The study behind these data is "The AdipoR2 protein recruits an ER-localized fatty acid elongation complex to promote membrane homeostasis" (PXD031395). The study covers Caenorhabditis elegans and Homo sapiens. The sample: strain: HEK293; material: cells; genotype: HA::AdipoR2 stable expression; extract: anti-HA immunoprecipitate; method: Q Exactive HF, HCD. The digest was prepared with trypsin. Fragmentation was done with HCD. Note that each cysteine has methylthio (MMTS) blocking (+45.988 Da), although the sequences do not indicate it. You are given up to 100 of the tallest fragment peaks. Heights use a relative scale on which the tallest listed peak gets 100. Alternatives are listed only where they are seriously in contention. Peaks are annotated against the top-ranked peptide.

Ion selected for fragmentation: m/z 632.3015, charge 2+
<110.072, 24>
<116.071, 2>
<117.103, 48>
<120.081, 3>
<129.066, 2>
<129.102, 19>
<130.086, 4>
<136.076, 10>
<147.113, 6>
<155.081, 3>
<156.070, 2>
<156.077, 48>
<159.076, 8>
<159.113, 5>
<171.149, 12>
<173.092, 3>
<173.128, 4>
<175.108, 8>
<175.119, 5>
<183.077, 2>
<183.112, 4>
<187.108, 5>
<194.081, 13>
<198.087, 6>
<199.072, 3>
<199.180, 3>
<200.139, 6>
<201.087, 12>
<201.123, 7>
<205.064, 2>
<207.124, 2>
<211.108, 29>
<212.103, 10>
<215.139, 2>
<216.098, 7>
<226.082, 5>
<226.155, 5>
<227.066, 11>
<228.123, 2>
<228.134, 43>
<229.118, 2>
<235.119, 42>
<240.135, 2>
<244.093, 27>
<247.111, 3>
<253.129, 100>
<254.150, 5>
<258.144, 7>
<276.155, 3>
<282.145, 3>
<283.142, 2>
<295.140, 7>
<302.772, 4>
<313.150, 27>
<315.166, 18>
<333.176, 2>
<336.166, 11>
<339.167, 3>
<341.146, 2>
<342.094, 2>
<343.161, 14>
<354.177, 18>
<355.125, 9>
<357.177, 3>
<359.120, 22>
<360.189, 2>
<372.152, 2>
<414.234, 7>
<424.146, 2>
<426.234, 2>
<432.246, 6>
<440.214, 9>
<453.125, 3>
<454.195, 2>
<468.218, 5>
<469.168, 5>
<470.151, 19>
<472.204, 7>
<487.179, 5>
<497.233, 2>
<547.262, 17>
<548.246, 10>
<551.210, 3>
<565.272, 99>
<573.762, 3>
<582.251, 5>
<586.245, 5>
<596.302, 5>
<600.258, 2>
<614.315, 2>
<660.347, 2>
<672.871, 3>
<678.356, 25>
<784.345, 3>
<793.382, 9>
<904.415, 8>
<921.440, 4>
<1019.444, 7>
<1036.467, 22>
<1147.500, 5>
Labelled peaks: imm H at 110.07; y1 at 156.08; int(NT-H2O) at 198.09; a2 at 200.14; int(DL-CO) at 201.12; b2-NH3 at 211.11; int(PN) at 212.10; int(NT) at 216.10; b2 at 228.13; int(DL) at 229.12; y2-H2O at 235.12; int(QD) at 244.09; y2 at 253.13; y5^2 at 283.14; int(PNT-H2O) at 295.14; int(PNT) at 313.15; a3 at 315.17; y3-H2O at 336.17; b3 at 343.16; y3 at 354.18; int(QDL) at 357.18; int(DQD) at 359.12; int(QDQ) at 372.15; int(LPNT) at 426.23; int(DLPN) at 440.21; b4-NH3 at 454.20; y4 at 468.22; int(DQDL) at 472.20; int(QDQD) at 487.18; y5-H2O at 547.26; y5-NH3 at 548.25; y5 at 565.27; y10-H2O^2 at 573.76; b5 at 586.25; y6-H2O at 660.35; y6 at 678.36; y7 at 793.38; y8-NH3 at 904.42; y8 at 921.44; y9-NH3 at 1019.44; y9 at 1036.47; y10-NH3 at 1147.50
Proposed peptide: VQDQDLPNTPH
ID confidence: 99%
PTMs: none; Theoretical neutral mass: 1262.5891 Da; Error: -0.5 ppm; Matched intensity: 69%; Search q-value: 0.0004; From protein: Desmocollin-1 (DSC1, Q08554); Cleavage: one end was not made by the enzyme